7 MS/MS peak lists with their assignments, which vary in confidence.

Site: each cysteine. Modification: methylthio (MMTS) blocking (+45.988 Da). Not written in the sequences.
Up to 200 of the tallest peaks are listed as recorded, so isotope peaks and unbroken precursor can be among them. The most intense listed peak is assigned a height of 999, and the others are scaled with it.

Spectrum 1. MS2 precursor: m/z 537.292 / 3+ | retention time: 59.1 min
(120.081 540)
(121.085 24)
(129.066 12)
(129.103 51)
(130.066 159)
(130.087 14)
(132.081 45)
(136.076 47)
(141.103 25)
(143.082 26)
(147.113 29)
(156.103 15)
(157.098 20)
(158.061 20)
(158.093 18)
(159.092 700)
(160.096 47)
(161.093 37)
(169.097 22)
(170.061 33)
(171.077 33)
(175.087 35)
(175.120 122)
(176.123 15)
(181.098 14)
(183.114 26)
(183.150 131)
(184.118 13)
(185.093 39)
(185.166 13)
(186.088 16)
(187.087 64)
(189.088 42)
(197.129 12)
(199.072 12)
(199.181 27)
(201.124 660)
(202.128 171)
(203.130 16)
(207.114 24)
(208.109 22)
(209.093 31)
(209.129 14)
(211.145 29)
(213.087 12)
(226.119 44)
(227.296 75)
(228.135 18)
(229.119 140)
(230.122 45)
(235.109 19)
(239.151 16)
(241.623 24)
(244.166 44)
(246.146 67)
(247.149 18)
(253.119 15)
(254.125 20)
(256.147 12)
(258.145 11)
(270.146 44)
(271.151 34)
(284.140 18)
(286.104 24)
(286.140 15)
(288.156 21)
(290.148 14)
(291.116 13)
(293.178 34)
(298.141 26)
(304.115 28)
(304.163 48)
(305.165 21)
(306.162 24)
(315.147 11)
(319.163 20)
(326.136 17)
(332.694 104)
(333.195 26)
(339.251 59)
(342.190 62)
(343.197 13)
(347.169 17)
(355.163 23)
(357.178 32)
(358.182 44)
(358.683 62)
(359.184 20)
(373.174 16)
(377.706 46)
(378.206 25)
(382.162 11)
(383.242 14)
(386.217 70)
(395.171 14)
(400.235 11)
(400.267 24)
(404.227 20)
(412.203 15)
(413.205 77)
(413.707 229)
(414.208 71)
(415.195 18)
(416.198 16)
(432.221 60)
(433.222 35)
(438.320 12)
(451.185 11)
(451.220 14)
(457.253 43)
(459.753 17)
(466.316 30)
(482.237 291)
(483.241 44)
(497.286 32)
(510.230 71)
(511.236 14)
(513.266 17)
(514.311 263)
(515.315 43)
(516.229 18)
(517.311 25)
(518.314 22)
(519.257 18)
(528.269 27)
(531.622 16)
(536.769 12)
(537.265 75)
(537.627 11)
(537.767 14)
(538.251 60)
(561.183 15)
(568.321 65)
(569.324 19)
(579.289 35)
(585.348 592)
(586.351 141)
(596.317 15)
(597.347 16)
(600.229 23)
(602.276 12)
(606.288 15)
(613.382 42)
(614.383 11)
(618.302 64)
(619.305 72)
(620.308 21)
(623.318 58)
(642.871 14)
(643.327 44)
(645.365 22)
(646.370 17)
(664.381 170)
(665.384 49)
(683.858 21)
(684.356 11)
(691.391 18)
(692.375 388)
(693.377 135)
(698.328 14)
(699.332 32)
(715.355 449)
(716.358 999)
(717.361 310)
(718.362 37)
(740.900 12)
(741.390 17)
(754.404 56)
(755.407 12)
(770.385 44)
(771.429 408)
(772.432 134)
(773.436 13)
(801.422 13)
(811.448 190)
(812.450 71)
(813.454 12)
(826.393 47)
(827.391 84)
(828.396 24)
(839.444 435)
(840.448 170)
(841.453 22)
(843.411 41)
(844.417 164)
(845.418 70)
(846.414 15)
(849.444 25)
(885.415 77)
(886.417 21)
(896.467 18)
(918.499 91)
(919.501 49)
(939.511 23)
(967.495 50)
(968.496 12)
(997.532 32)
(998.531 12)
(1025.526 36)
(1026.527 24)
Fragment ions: y1 at 147.113, y2 at 244.166, y3 at 400.267, y4 at 514.311, y5 at 585.348, y5^2+ at 293.178, y6 at 771.429, y6^2+ at 386.217, y7 at 918.499, y7^2+ at 459.753, y10^2+ at 642.871, b3 at 326.136, b4 at 482.237, b4^2+ at 241.623, b5 at 579.289, b5^2+ at 290.148, b6 at 692.375, b7 at 839.444, b8 at 1025.526, b8^2+ at 513.266, b11^2+ at 683.858, y1-H2O at 129.103, y1-NH3 at 130.087, y3-NH3 at 383.242, y4-NH3 at 497.286, y5-NH3 at 568.321, y6-NH3 at 754.404, y6-NH3^2+ at 377.706, a2 at 199.072, a3 at 298.141, a6 at 664.381, a7 at 811.448, a8 at 997.532, p-NH3^3+ at 531.622, internal AN-CO at 158.093, internal PI-CO at 183.150, internal AN at 186.088, internal PI at 211.145, internal NR at 271.151, internal ANR at 342.190, internal VRPI at 466.316, internal WANR at 528.269, Imm-F at 120.081, Imm-W at 159.092, Imm-F M+1 at 121.085, Imm-W M+1 at 160.096, y6-NH3^2+ M+1 at 378.206, b4 M+1 at 483.241, y4 M+1 at 515.315, y5-NH3 M+1 at 569.324, y5 M+1 at 586.351, a6 M+1 at 665.384, b11^2+ M+1 at 684.356, b6 M+1 at 693.377, y6-NH3 M+1 at 755.407, y6 M+1 at 772.432, y6 M+2 at 773.436, a7 M+1 at 812.450, a7 M+2 at 813.454, b7 M+1 at 840.448, b7 M+2 at 841.453, y7 M+1 at 919.501, a8 M+1 at 998.531, b8 M+1 at 1026.527
Matches:
1) ED[Dehydrated]VRPIFWANRPK (confidence 0.45)
2) E[Dehydrated]DVRPIFWANRPK (confidence 0.40)
3) none of these (confidence 0.15)
The doubt is over which residue is modified.
Measured neutral mass: 1608.854 Da

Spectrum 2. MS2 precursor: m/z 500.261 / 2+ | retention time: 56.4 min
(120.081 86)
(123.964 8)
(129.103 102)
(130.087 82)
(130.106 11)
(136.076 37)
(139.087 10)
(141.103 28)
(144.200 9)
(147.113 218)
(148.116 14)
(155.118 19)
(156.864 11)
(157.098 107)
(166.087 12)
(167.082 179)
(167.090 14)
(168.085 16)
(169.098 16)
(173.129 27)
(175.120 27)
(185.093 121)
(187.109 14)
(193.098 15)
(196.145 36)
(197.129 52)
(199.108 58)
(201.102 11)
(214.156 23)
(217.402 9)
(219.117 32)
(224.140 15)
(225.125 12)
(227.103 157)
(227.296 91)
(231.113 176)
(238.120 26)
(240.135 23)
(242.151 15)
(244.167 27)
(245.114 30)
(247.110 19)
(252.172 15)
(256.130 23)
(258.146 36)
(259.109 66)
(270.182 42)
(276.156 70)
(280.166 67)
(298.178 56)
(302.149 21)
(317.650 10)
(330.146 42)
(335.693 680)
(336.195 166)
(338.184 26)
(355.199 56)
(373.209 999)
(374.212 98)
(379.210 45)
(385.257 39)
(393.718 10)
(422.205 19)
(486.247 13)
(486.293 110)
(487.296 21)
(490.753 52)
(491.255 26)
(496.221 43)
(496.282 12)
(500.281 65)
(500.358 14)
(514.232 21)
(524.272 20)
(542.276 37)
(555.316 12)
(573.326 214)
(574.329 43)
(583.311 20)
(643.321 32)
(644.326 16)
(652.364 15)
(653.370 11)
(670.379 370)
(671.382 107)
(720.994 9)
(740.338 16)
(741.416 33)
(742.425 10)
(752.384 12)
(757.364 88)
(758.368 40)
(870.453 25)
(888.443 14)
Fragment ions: y1 at 147.113, y2 at 276.156, y3 at 373.209, y4 at 486.293, y5 at 573.326, y6 at 670.379, y6^2+ at 335.693, y7 at 741.416, b2 at 259.109, b3 at 330.146, b5 at 514.232, y1-H2O at 129.103, y1-NH3 at 130.087, y2-H2O at 258.146, y3-H2O at 355.199, y5-H2O at 555.316, y6-H2O at 652.364, b5-H2O at 496.221, a2 at 231.113, a3 at 302.149, internal AP-CO at 141.103, internal PS-CO at 157.098, internal PS-H2O at 167.082, internal AP at 169.098, internal PS at 185.093, internal PE-CO at 199.108, internal PE at 227.103, internal APS-H2O at 238.120, internal APS at 256.130, internal PSI-H2O at 280.166, internal PSI at 298.178, internal PSIPE at 524.272, Imm-F at 120.081, y1-H2O M+1 at 130.106, y1 M+1 at 148.116, internal PS-H2O M+1 at 168.085, y6^2+ M+1 at 336.195, y3 M+1 at 374.212, y4 M+1 at 487.296, y5 M+1 at 574.329, y6-H2O M+1 at 653.370, y6 M+1 at 671.382, y7 M+1 at 742.425
Matches:
1) [Glu->pyro-Glu]-EFAPSIPEK (confidence 0.75)
2) none of these (confidence 0.25)
Measured neutral mass: 998.507 Da

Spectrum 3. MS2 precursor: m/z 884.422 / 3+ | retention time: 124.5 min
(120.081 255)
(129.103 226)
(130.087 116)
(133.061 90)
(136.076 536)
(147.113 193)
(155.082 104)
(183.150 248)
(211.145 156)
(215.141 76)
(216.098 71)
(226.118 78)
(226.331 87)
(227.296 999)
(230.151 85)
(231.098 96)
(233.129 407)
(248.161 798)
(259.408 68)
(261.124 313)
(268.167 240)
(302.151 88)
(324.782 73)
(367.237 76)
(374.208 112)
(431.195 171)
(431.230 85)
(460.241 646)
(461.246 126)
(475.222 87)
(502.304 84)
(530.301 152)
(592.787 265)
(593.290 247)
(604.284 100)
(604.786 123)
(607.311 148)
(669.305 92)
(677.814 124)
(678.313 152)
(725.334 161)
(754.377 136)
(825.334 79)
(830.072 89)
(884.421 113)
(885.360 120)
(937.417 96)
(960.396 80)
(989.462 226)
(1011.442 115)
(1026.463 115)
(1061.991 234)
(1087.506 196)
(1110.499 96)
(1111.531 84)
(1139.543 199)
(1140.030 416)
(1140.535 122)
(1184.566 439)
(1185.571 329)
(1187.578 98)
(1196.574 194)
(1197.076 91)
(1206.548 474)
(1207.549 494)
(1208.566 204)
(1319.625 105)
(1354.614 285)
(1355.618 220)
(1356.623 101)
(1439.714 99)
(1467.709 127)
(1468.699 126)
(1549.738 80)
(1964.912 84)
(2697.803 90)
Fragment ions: y1 at 147.113, y2 at 248.161, y4 at 460.241, y5 at 607.311, y6 at 754.377, y9 at 1087.506, y10 at 1184.566, y10^2+ at 592.787, y21^2+ at 1139.543, y23^3+ at 830.072, b2 at 261.124, b3 at 374.208, b4 at 431.230, b5 at 530.301, b10 at 989.462, b13 at 1354.614, b14 at 1467.709, y1-H2O at 129.103, y1-NH3 at 130.087, y2-H2O at 230.151, a2 at 233.129, a5 at 502.304, a14 at 1439.714, p^3+ at 884.421, internal PG at 155.082, internal PI-CO at 183.150, internal PI at 211.145, internal IT at 215.141, internal PIG at 268.167, internal PGF at 302.151, internal PIGV at 367.237, internal PGFE at 431.195, internal PGFEFF at 725.334, Imm-F at 120.081, Imm-Y at 136.076, y4 M+1 at 461.246, y10^2+ M+1 at 593.290, y10 M+1 at 1185.571, b13 M+1 at 1355.618, b13 M+2 at 1356.623
Matches:
1) YPIGVASEGDITELPGFEFFPDTK and a sodium ion in place of a proton (+21.982 Da), position not fixed by the fragments (confidence 0.90)
Measured neutral mass: 2650.244 Da

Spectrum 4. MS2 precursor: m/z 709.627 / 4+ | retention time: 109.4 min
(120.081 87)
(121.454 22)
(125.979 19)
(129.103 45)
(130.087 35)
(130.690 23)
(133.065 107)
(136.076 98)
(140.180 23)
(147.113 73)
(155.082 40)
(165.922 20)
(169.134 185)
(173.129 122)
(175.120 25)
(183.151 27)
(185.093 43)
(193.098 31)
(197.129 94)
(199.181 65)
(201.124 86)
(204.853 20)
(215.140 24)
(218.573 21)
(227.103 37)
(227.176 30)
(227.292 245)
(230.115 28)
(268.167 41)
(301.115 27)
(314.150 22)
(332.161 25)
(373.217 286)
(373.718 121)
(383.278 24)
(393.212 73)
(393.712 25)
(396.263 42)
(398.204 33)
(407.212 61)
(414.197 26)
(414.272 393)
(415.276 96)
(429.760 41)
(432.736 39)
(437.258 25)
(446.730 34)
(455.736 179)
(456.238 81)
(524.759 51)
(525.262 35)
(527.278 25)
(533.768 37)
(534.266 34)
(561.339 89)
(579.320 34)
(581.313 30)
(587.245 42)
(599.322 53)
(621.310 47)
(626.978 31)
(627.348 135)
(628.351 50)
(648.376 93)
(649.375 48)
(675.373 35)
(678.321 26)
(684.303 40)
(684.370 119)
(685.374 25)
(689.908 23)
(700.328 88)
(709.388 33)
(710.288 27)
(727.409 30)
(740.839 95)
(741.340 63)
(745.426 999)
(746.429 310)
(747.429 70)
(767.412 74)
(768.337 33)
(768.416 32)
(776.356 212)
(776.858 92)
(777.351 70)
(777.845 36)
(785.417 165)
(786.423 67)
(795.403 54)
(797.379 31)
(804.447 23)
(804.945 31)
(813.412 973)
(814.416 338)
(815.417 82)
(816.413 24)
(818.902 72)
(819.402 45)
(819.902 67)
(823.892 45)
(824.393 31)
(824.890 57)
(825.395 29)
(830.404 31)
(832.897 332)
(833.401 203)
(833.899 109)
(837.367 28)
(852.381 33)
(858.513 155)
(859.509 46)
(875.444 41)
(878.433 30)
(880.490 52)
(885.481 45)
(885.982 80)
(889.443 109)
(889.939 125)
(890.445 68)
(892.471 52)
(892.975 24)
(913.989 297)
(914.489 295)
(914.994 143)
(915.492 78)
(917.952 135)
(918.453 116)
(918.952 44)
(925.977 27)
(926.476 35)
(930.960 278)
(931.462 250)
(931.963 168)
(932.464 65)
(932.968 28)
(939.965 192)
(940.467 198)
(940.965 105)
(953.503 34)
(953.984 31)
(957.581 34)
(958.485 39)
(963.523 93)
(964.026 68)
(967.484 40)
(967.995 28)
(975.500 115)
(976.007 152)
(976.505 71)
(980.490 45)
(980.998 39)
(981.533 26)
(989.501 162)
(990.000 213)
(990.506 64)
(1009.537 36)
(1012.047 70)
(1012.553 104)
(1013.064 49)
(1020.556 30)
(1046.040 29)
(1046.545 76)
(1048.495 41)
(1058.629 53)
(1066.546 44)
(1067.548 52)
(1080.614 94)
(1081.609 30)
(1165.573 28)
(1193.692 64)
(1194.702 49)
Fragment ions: y1 at 147.113, y4 at 414.272, y5 at 561.339, y6 at 648.376, y7 at 745.426, y7^2+ at 373.217, y8 at 858.513, y8^2+ at 429.760, y9 at 957.581, y10 at 1058.629, y16^2+ at 885.481, y17^2+ at 913.989, y18^2+ at 963.523, y19^2+ at 1012.047, b2 at 227.176, b3 at 383.278, b5 at 627.348, b6 at 684.370, b7 at 813.412, b7^2+ at 407.212, b8^2+ at 455.736, b9 at 1009.537, b10 at 1066.546, b13^2+ at 740.839, b14^2+ at 776.356, b15^2+ at 832.897, b16^2+ at 889.443, b17^2+ at 939.965, b18^2+ at 989.501, b19^2+ at 1046.040, y1-H2O at 129.103, y1-NH3 at 130.087, y4-H2O at 396.263, y7-H2O at 727.409, b7-H2O at 795.403, b7-H2O^2+ at 398.204, b8-H2O^2+ at 446.730, b15-H2O^2+ at 823.892, b17-H2O^2+ at 930.960, b18-H2O^2+ at 980.490, a2 at 199.181, a7 at 785.417, a9 at 981.533, internal PG at 155.082, internal PV-CO at 169.134, internal TV-CO at 173.129, internal PS at 185.093, internal PV at 197.129, internal TV at 201.124, internal IT at 215.140, internal EP at 227.103, internal PGI at 268.167, internal PSF-H2O at 314.150, internal PSF at 332.161, internal PSFPGI at 599.322, Imm-F at 120.081, Imm-Y at 136.076, y7^2+ M+1 at 373.718, y4 M+1 at 415.276, b8^2+ M+1 at 456.238, b5 M+1 at 628.351, y6 M+1 at 649.375, b6 M+1 at 685.374, b13^2+ M+1 at 741.340, y7 M+1 at 746.429, y7 M+2 at 747.429, b14^2+ M+1 at 776.858, a7 M+1 at 786.423, b7 M+1 at 814.416, b7 M+2 at 815.417, b15-H2O^2+ M+1 at 824.393, b15-H2O^2+ M+2 at 824.890, b15-H2O^2+ M+3 at 825.395, b15^2+ M+1 at 833.401, b15^2+ M+2 at 833.899, y8 M+1 at 859.509, y16^2+ M+1 at 885.982, b16^2+ M+1 at 889.939, b16^2+ M+2 at 890.445, y17^2+ M+1 at 914.489, y17^2+ M+2 at 914.994, y17^2+ M+3 at 915.492, b17-H2O^2+ M+1 at 931.462, b17-H2O^2+ M+2 at 931.963, b17-H2O^2+ M+3 at 932.464, b17^2+ M+1 at 940.467, b17^2+ M+2 at 940.965, y18^2+ M+1 at 964.026, b18-H2O^2+ M+1 at 980.998, b18^2+ M+1 at 990.000, b18^2+ M+2 at 990.506, y19^2+ M+1 at 1012.553, b10 M+1 at 1067.548
Matches:
1) ILREDGEPVGYNDALITVLPSFPGIK, carrying a sodium ion in place of a proton (+21.982 Da) at an undetermined site (confidence 0.90)
Measured neutral mass: 2834.479 Da

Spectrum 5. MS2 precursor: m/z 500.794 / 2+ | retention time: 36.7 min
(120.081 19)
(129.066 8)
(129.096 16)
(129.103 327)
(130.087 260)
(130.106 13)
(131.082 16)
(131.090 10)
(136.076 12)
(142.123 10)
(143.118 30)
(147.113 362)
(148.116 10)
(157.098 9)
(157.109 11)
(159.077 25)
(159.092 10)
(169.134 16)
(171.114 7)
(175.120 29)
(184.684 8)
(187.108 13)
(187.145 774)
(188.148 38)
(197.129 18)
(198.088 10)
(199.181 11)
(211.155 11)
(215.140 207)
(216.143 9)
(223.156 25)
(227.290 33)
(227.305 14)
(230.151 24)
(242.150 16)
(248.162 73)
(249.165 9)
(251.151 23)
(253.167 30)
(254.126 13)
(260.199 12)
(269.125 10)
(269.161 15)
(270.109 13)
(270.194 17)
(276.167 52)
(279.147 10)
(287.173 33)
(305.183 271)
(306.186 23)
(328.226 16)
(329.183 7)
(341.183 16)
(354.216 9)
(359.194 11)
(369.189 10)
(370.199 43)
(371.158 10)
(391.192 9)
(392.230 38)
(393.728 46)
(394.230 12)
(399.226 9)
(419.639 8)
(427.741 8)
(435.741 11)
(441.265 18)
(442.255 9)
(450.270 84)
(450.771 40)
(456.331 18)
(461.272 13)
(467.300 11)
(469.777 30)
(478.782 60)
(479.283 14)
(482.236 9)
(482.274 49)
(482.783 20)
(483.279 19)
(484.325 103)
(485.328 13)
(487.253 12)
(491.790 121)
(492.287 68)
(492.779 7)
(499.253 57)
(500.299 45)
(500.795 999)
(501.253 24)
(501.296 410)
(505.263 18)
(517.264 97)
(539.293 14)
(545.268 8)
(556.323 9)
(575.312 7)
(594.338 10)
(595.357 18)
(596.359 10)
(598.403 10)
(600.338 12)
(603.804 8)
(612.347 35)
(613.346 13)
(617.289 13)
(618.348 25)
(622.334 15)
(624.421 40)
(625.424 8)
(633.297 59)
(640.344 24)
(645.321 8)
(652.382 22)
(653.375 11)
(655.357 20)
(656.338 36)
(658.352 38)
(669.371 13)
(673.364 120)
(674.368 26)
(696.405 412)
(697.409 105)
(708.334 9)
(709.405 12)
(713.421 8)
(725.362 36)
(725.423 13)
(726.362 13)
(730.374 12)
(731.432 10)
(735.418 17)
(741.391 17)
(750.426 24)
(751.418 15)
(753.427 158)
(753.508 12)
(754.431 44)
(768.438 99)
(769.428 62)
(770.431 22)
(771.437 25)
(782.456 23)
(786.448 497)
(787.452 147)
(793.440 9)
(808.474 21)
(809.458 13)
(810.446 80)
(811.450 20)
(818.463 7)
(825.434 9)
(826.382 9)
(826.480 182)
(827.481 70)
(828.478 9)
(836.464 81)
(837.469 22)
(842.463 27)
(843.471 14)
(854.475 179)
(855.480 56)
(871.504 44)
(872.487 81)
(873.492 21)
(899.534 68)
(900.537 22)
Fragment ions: y1 at 147.113, y2 at 248.162, y3 at 305.183, y5 at 517.264, y6 at 673.364, y7 at 786.448, y7^2+ at 393.728, y8 at 899.534, y8^2+ at 450.270, b2 at 215.140, b3 at 328.226, b4 at 484.325, b6 at 696.405, b7 at 753.427, b8 at 854.475, b8^2+ at 427.741, y1-H2O at 129.103, y1-NH3 at 130.087, y2-H2O at 230.151, y3-H2O at 287.173, y6-H2O at 655.357, y6-NH3 at 656.338, y7-H2O at 768.438, y7-NH3 at 769.428, y8-H2O^2+ at 441.265, b2-H2O at 197.129, b4-NH3 at 467.300, b7-H2O at 735.418, b8-H2O at 836.464, a2 at 187.145, a4 at 456.331, a8 at 826.480, p-H2O^2+ at 491.790, p^2+ at 500.795, internal GT-CO at 131.082, internal GT at 159.077, internal PDG at 270.109, internal IR at 270.194, internal RPD at 369.189, internal PDGT at 371.158, internal IRPD at 482.274, y1-H2O M+1 at 130.106, y1-NH3 M+1 at 131.090, y1 M+1 at 148.116, a2 M+1 at 188.148, b2 M+1 at 216.143, y2 M+1 at 249.165, y3 M+1 at 306.186, y7^2+ M+1 at 394.230, y8^2+ M+1 at 450.771, internal IRPD M+1 at 483.279, b4 M+1 at 485.328, p-H2O^2+ M+1 at 492.287, p^2+ M+1 at 501.296, y6 M+1 at 674.368, b6 M+1 at 697.409, b7 M+1 at 754.431, y7-NH3 M+1 at 770.431, y7 M+1 at 787.452, a8 M+1 at 827.481, a8 M+2 at 828.478, b8-H2O M+1 at 837.469, b8 M+1 at 855.480, y8 M+1 at 900.537
Matches:
1) TLIRPDGTK (confidence 0.99)
Modifications: none
Measured neutral mass: 999.573 Da
Order taken from the database: P5-D6

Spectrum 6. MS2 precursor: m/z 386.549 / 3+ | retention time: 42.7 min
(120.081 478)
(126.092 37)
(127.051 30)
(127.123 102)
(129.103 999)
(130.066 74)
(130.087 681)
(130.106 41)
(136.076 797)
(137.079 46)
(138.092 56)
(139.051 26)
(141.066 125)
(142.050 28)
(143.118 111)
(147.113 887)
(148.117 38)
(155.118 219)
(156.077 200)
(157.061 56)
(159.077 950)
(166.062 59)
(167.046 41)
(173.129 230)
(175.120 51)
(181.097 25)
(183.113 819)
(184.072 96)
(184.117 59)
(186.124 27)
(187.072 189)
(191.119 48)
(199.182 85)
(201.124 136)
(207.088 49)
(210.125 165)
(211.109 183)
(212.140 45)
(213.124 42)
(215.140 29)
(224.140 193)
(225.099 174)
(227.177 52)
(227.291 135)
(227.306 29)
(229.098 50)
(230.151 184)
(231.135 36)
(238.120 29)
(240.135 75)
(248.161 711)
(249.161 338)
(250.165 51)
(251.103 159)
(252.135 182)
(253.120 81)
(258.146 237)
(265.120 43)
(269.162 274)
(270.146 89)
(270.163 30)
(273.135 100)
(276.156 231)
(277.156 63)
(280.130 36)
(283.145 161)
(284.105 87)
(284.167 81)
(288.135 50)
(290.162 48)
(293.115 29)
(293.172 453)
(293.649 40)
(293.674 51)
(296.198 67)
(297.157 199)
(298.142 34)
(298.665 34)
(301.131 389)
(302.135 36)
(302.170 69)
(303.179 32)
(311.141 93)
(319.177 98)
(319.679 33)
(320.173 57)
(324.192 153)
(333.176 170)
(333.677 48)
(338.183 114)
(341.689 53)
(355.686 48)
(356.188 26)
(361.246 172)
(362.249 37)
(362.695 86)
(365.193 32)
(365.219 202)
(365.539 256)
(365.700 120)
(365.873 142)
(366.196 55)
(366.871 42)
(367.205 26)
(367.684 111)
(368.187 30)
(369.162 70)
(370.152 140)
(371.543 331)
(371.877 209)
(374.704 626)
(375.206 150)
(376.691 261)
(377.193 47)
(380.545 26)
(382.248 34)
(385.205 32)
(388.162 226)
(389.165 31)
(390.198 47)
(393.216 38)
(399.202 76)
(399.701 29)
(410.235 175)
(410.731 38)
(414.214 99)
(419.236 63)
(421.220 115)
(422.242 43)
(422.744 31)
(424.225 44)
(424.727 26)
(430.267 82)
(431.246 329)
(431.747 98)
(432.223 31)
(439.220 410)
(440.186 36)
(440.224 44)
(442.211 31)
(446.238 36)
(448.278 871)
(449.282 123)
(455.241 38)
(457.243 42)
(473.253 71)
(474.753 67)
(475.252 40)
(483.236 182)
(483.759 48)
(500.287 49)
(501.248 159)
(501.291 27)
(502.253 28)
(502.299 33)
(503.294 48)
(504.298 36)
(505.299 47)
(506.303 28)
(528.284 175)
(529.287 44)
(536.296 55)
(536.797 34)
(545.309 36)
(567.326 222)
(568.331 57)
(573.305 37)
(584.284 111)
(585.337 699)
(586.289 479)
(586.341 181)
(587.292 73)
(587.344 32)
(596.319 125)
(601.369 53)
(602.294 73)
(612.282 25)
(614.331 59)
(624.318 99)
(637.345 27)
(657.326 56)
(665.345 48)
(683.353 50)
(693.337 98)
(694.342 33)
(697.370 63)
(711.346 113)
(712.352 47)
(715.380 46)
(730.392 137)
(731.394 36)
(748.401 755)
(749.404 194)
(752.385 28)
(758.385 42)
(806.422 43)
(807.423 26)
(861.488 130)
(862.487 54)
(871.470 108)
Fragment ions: y1 at 147.113, y2 at 248.161, y3 at 361.246, y4 at 448.278, y5 at 585.337, y5^2+ at 293.172, y6 at 748.401, y6^2+ at 374.704, y7 at 861.488, y7^2+ at 431.246, b2 at 184.072, b3 at 297.157, b5 at 573.305, b6^2+ at 355.686, b7^2+ at 399.202, y1-H2O at 129.103, y1-NH3 at 130.087, y2-H2O at 230.151, y2-NH3 at 231.135, y4-H2O at 430.267, y5-H2O at 567.326, y5-H2O^2+ at 284.167, y6-H2O at 730.392, y6-H2O^2+ at 365.700, y7-H2O^2+ at 422.242, b2-H2O at 166.062, b2-NH3 at 167.046, b3-NH3 at 280.130, b4-NH3 at 393.216, b6-NH3 at 693.337, b7-H2O^2+ at 390.198, a2 at 156.077, a3 at 269.162, a5 at 545.309, p-H2O^3+ at 380.545, internal S[Dehydrated]L-CO at 155.118, internal SI-CO at 173.129, internal S[Dehydrated]L at 183.113, internal LI-CO at 199.182, internal SI at 201.124, internal HS-H2O at 207.088, internal IT at 215.140, internal HS at 225.099, internal LI at 227.177, internal IY-CO at 249.161, internal YH-CO at 273.135, internal IY at 277.156, internal S[Dehydrated]LI at 296.198, internal YH at 301.131, internal SIT at 302.170, internal HSI-H2O at 320.173, internal HSI at 338.183, internal YHS-H2O at 370.152, internal YHS at 388.162, internal IYH at 414.214, internal IYHS at 501.248, Imm-Y at 136.076, y1-H2O M+1 at 130.106, Imm-Y M+1 at 137.079, y1 M+1 at 148.117, internal S[Dehydrated]L M+1 at 184.117, internal IY-CO M+1 at 250.165, a3 M+1 at 270.163, y5^2+ M+1 at 293.674, internal YH M+1 at 302.135, b6^2+ M+1 at 356.188, y3 M+1 at 362.249, y6^2+ M+1 at 375.206, internal YHS M+1 at 389.165, b7^2+ M+1 at 399.701, y7-H2O^2+ M+1 at 422.744, y7^2+ M+1 at 431.747, y4 M+1 at 449.282, internal IYHS M+1 at 502.253, y5-H2O M+1 at 568.331, y5 M+1 at 586.341, y5 M+2 at 587.344, b6-NH3 M+1 at 694.342, y6-H2O M+1 at 731.394, y6 M+1 at 749.404, y7 M+1 at 862.487
Matches:
1) NS[Dehydrated]LIYHSITK (confidence 0.90)
Modifications: dehydration on S2
Measured neutral mass: 1156.625 Da
Order taken from the database: N1-S2

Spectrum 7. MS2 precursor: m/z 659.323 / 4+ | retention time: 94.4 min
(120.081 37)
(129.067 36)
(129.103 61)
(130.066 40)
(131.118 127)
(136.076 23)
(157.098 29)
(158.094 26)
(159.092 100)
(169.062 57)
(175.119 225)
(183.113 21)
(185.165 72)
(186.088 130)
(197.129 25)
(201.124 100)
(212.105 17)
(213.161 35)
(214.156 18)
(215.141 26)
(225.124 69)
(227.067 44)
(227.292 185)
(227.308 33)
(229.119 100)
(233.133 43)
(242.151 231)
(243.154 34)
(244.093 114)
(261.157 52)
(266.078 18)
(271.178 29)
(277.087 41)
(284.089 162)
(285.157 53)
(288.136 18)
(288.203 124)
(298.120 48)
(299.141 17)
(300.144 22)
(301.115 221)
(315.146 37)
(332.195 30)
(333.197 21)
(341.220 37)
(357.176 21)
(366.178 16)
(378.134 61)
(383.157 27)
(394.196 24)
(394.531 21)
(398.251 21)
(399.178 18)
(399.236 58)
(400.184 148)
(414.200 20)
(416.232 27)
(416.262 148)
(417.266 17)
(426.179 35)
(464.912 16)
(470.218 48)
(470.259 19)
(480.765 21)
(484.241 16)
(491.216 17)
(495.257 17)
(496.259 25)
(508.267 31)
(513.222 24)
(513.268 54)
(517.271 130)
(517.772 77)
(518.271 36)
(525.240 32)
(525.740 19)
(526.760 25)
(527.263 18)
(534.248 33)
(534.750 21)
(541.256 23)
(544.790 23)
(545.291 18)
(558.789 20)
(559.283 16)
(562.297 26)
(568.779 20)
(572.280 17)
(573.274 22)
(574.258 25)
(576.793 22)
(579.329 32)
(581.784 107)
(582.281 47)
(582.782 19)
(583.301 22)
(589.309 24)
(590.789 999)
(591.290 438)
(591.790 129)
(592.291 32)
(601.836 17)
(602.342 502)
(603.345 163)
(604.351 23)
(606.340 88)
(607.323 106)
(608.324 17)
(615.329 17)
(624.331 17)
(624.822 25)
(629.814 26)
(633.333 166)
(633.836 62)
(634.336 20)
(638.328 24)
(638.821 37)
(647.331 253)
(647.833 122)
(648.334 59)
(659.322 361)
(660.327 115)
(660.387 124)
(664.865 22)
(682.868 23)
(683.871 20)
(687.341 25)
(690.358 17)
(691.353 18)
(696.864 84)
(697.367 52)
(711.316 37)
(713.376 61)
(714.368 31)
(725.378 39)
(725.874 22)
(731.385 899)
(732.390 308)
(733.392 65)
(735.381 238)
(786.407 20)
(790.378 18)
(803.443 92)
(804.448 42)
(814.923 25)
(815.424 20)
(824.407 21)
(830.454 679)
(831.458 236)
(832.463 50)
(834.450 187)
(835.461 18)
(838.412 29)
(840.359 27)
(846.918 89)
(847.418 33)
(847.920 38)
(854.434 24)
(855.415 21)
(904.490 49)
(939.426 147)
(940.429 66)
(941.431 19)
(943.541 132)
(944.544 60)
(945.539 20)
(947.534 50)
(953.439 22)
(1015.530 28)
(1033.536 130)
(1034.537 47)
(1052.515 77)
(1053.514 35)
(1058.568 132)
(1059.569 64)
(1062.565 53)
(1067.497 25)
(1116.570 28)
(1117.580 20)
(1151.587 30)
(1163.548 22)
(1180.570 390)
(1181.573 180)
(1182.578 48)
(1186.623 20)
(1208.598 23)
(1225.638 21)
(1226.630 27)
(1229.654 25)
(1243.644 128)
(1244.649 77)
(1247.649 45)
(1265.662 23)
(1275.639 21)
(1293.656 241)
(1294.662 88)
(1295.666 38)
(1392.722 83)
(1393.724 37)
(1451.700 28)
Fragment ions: nothing assigned
Matches: unknown
Measured neutral mass: 2633.263 Da

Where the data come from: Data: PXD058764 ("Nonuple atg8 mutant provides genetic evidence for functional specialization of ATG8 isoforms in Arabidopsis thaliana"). The sample material stems from Arabidopsis thaliana. Experimental condition: strain: Col-0; material: seedlings, 7-day-old; extract: streptavidin pull-down of biotinylated proteins, on-bead trypsin digest. Peptides were produced with trypsin as the protease. For these measurements the instrument was Orbitrap Exploris 480 and fragmentation was done by HCD.